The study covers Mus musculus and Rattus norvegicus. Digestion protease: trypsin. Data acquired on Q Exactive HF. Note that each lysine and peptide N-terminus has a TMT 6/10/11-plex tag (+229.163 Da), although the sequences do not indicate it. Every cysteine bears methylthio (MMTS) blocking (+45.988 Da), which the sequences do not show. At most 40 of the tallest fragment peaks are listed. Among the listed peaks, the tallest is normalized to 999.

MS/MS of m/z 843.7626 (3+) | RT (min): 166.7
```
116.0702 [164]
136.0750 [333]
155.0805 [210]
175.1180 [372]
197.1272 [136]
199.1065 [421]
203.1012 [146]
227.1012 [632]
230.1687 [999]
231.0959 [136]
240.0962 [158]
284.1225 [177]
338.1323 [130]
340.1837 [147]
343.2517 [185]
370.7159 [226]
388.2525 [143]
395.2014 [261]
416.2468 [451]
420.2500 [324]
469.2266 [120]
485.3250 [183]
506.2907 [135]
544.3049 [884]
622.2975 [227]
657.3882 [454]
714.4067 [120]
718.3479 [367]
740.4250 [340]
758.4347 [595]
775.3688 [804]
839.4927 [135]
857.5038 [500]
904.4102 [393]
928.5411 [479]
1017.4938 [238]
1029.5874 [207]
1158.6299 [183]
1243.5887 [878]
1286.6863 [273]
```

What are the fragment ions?
175.1180 -> y1 +R, 395.2014 -> y3 +GY, 718.3479 -> y6 +PPE, 775.3688 -> y7 +G, 904.4102 -> y8 +E, 1017.4938 -> y9 +L, 1243.5887 -> y11 +PE, 622.2975 -> y11++, 416.2468 -> b1 +W, 544.3049 -> b2 +Q, 657.3882 -> b3 +L, 758.4347 -> b4 +T, 857.5038 -> b5 +V, 928.5411 -> b6 +A, 1029.5874 -> b7 +T, 1158.6299 -> b8 +E, 1286.6863 -> b9 +Q, 740.4250 -> b4-H2O, 839.4927 -> b5-H2O, 388.2525 -> a1, 155.0805 -> int(GP), 199.1065 -> int(PE-CO), 203.1012 -> int(TE-CO), 227.1012 -> int(PE), 231.0959 -> int(TE), 284.1225 -> int(EGP), 340.1837 -> int(PEL), 469.2266 -> int(PELE), 136.0750 -> Y immonium, 230.1687 -> tag ion

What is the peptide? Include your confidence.
* WQLTVATEQPELEGPPEGYR, probability 0.99